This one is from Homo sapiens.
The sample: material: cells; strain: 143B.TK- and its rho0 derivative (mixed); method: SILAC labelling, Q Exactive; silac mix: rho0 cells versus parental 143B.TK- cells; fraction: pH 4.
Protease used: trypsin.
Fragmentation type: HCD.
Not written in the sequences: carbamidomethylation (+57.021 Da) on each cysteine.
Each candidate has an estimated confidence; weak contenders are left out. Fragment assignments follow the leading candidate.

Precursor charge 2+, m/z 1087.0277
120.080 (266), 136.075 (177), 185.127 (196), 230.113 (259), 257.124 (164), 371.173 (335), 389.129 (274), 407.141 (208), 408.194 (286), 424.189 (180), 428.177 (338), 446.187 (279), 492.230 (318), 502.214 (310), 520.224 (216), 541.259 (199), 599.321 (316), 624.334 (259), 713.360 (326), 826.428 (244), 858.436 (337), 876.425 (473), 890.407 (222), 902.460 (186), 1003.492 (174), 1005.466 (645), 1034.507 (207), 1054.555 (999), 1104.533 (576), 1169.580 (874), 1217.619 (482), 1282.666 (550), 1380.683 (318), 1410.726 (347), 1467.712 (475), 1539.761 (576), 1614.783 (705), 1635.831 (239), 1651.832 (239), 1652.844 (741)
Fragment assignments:
ion	m/z
imm F	120.080
imm Y	136.075
b4-H2O	389.129
b4	407.141
a5	492.230
b5-H2O	502.214
b5	520.224
y5	624.334
y7	858.436
b8	890.407
b9	1003.492
y9	1054.555
y10	1169.580
y11	1282.666
y12	1410.726
y13	1539.761
y14-NH3	1635.831
y14	1652.844
Interpretation: MGMSIIEQLDPVSFSNYLK isolated at M+1
ID confidence: 90%
Theoretical neutral mass: 2171.0643 Da
Cleavages seen: 9 of 18
Protein's organism: Homo sapiens
Neutral mass: 2172.041 Da (M+1 peak)